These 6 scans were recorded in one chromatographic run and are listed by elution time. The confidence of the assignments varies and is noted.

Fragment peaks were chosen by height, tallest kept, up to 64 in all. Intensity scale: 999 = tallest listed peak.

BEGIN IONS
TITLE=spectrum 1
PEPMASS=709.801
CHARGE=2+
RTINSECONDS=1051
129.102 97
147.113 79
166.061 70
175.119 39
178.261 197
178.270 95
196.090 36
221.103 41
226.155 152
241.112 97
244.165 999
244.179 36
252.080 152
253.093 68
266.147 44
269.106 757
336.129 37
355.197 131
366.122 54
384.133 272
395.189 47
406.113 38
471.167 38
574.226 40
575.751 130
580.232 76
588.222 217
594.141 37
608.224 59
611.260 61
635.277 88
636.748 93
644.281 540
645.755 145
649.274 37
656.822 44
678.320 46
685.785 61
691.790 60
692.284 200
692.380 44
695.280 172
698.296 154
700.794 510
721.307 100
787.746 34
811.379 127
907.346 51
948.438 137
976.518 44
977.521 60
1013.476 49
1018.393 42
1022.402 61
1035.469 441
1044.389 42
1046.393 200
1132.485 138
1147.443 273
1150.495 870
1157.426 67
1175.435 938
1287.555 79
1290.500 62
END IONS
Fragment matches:
y_1 +K 147.113
y_2 +P 244.165
y_3 +E[Cation:Na] 395.189
y_5 +SE 611.260
y_6 +S 698.296
y_7 +L 811.379
y_8 +H 948.438
y_9 +S 1035.469
y_10 +D 1150.495
y_10(2+) 575.751
y_11 +H 1287.555
y_11(2+) 644.281
b_2 +MH 269.106
b_3 +D 384.133
b_4 +S 471.167
b_5 +H 608.224
b_6 +L 721.307
b_10 1175.435
b_10(2+) 588.222
b_11(2+) +P 636.748
y_1-H2O 129.102
y_2-H2O 226.155
y_10-H2O 1132.485
y_11-H2O(2+) 635.277
b_3-H2O 366.122
b_10-H2O 1157.426
a_2 241.112
a_5 580.232
a_10 1147.443
prec-H2O(2+) 700.794
int HD 253.093
Leading candidate: MHDSHLSSEEPK plus a sodium ion in place of a proton (+21.982 Da), site not determined (90%)

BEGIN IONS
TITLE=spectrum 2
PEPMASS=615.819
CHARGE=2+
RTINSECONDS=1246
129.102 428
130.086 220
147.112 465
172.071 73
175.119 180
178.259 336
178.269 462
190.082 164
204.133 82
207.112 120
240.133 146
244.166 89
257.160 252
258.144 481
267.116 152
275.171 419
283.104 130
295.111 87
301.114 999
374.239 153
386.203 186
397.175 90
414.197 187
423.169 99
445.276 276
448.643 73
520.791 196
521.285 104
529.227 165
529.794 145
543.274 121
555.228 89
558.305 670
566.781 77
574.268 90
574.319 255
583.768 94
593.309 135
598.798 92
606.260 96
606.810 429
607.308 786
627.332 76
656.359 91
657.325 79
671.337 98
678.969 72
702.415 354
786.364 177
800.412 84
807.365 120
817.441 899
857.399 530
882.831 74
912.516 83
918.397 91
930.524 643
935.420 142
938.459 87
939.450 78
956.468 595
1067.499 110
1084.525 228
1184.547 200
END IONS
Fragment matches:
y_1 +K 147.112
y_2 +Q 275.171
y_3 +V 374.239
y_4 +A 445.276
y_5 +E 574.319
y_6 +K 702.415
y_7 +D 817.441
y_8 +I 930.524
y_9(2+) +Q 529.794
y_10(2+) +G 558.305
b_3 +N[Deamidated]GQ 301.114
b_4 +I 414.197
b_5 +D 529.227
b_6 +K 657.325
b_7 +E 786.364
b_8 +A 857.399
b_9 +V 956.468
b_10 +Q 1084.525
y_1-H2O 129.102
y_1-NH3 130.086
y_2-H2O 257.160
y_2-NH3 258.144
y_7-NH3 800.412
y_8-H2O 912.516
y_9-H2O(2+) 520.791
y_9-NH3(2+) 521.285
b_3-H2O 283.104
b_4-NH3 397.175
b_9-H2O 938.459
b_10-NH3 1067.499
a_4 386.203
prec-H2O(2+) 606.810
prec-NH3(2+) 607.308
Leading candidate: N[Deamidated]GQIDKEAVQK (99%)
Share of listed intensity explained: 74%
Backbone bonds with an ion: 10 of 10
Residues the ladder does not order: none

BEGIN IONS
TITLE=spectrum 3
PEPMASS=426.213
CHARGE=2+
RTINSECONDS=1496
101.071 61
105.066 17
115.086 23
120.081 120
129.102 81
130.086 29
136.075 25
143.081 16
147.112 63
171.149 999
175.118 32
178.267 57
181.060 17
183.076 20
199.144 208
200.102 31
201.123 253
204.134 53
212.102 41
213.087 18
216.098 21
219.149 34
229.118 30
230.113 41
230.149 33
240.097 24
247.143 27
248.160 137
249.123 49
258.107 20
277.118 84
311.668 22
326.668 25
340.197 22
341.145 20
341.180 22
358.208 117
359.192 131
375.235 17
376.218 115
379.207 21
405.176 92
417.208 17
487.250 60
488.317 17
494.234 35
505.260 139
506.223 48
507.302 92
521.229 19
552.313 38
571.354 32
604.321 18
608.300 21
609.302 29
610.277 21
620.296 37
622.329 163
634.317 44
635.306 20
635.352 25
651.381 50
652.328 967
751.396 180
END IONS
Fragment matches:
y_1 +K 147.112
y_2 +G 204.134
y_6 610.277
b_2 +AA 143.081
y_1-H2O 129.102
y_1-NH3 130.086
a_2 115.086
prec-H2O(2+) 417.208
Leading candidate: AAVPDAVGK with an aluminium ion in place of three protons (+23.958 Da); the site is not settled (40%); or none of these (60%)

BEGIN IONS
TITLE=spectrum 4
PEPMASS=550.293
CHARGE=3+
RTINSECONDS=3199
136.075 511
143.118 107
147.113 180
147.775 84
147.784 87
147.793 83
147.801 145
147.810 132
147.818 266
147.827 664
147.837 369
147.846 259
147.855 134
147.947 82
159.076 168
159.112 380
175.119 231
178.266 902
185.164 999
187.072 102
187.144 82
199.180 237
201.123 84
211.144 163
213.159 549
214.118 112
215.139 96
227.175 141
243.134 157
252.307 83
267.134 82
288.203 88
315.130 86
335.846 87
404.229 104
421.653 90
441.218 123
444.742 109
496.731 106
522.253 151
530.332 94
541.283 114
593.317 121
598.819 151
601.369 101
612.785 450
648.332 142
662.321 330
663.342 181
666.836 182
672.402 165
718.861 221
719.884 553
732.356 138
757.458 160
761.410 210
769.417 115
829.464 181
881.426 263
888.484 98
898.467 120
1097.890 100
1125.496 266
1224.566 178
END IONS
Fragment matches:
y_1 +K 147.113
y_3 +WA 404.229
y_7 881.426
y_7(2+) 441.218
y_9 +DE 1125.496
y_10 +V 1224.566
y_10(2+) 612.785
y_11(2+) +V 662.321
y_12(2+) +L 718.861
b_2 +VL 213.159
y_2-NH3 201.123
y_8-H2O(2+) 496.731
a_2 185.164
Leading candidate: VLLVVDEPH[Carbamidomethyl]ADWAK (65%); or VLLVVDEPHAD[Carbamidomethyl]WAK (10%); or none of these (25%)
Too few site-determining ions to place the modification firmly.

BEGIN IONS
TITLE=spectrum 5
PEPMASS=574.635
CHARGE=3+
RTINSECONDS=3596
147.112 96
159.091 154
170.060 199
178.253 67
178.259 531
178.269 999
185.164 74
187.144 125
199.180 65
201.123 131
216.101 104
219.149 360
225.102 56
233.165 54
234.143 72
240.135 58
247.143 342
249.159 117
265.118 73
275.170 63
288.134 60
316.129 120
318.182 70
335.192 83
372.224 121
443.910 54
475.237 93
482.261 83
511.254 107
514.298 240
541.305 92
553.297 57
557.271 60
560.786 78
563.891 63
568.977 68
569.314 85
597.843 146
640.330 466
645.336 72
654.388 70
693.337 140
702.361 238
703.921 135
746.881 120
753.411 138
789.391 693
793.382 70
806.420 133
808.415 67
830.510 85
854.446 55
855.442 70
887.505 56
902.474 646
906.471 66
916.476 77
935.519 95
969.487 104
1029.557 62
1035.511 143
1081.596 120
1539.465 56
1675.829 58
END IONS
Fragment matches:
y_1 +K 147.112
y_2 +S 234.143
y_3 +T 335.192
y_4 +F 482.261
y_5 +A 553.297
y_6 +S 640.330
y_7 +L 753.411
y_8 +Y 916.476
y_9 +L 1029.557
b_5 693.337
b_6 +L 806.420
b_7 +Y 969.487
b_6-NH3 789.391
Leading candidate: [Carbamidomethyl]-YNMKVLYLSAFTSK (50%); or YNMK[Carbamidomethyl]VLYLSAFTSK (20%); or none of these (30%)
Too few site-determining ions to place the modification firmly.

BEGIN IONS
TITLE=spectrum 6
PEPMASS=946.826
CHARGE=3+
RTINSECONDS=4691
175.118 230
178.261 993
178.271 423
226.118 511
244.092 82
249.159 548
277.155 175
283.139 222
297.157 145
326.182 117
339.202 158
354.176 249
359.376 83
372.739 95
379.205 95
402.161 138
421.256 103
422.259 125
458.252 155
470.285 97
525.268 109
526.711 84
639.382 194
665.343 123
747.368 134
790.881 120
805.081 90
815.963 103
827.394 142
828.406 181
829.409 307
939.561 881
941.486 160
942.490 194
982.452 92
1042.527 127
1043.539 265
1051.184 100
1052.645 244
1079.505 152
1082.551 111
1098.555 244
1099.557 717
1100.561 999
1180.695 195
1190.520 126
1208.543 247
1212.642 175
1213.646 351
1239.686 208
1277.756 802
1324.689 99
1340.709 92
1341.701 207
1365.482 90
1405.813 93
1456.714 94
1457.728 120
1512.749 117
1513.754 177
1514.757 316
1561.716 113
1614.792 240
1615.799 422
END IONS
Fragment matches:
y_1 +R 175.118
y_8 939.561
y_8(2+) 470.285
y_9 +L 1052.645
y_10 +Q 1180.695
y_11 +P 1277.756
y_11(2+) 639.382
y_13 +GA 1405.813
y_16(2+) +PGA 815.963
b_11 1079.505
b_12 +E 1208.543
b_17 1561.716
b_7-H2O 747.368
b_12-H2O 1190.520
int PGA 226.118
int N[Deamidated]GA 244.092
int PGAG 283.139
int PAQ 297.157
int PQL 339.202
int GAPQ 354.176
int PAQLN[Deamidated] 525.268
Leading candidate: EPEPAQLN[Deamidated]GAAEPGAGAPQLPEALLLQR (90%)
Share of listed intensity explained: 34%
Backbone bonds with an ion: 8 of 27
Residues the ladder does not order: E1-A11, P13-A15, G16-A17, P21-Q27

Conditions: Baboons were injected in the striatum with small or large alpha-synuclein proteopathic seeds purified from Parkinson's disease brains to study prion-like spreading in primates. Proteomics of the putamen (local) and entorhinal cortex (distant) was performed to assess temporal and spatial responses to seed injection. Experimental condition: organism: Papio (baboon). Protease: trypsin. The mass spectrometer used was Orbitrap Fusion Lumos, with HCD as the fragmentation method.